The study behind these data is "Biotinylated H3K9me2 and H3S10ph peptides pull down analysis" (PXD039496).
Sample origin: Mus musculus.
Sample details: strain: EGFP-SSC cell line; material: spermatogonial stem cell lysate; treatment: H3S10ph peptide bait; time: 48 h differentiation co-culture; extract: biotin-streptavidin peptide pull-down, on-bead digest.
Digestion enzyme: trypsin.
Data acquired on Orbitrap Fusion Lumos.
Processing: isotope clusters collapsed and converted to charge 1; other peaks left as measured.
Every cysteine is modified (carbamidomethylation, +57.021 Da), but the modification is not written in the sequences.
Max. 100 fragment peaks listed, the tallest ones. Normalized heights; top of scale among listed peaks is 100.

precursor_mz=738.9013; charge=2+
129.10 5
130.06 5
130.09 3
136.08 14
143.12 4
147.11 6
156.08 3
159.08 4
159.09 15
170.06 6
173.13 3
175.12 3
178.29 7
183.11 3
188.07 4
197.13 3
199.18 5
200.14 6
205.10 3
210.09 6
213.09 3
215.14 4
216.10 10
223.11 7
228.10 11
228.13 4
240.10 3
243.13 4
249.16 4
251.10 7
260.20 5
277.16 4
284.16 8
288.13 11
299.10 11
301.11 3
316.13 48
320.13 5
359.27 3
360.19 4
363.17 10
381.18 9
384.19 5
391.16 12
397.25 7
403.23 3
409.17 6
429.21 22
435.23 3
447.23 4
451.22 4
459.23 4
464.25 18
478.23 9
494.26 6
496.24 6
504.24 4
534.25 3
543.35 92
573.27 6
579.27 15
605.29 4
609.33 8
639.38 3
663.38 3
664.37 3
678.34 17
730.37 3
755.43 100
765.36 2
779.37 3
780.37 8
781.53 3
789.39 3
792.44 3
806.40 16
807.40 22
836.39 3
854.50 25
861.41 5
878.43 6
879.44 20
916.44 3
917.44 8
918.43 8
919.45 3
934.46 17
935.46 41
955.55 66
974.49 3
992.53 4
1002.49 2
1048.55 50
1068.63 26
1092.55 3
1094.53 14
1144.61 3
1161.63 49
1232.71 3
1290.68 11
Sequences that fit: {"ASSYITVPDPSVLK": 0.99}
Mods: none
Molecular formula: C67H109N15O22
Explained intensity: 41%
Precursor neutral mass: 1475.788 Da
Stretches of unproven order: A1-S2, S3-Y4, P8-D9, P10-S11
Matched peaks:
y1 147.11
y2 260.20
y3 359.27
y5 543.35
y7 755.43
y8 854.50
y9 955.55
y10 1068.63
b2 159.08
b4 409.17
b9 934.46
y1-H2O 129.10
y1-NH3 130.09
b3-H2O 228.10
b4-H2O 391.16
b5-H2O 504.24
b6-H2O 605.29
b9-H2O 916.44
a4 381.18
internal PSV 284.16
internal PSVL 397.25
internal SSYI 451.22
internal PDPSV 496.24
internal PDPSVL 609.33
immonium Y 136.08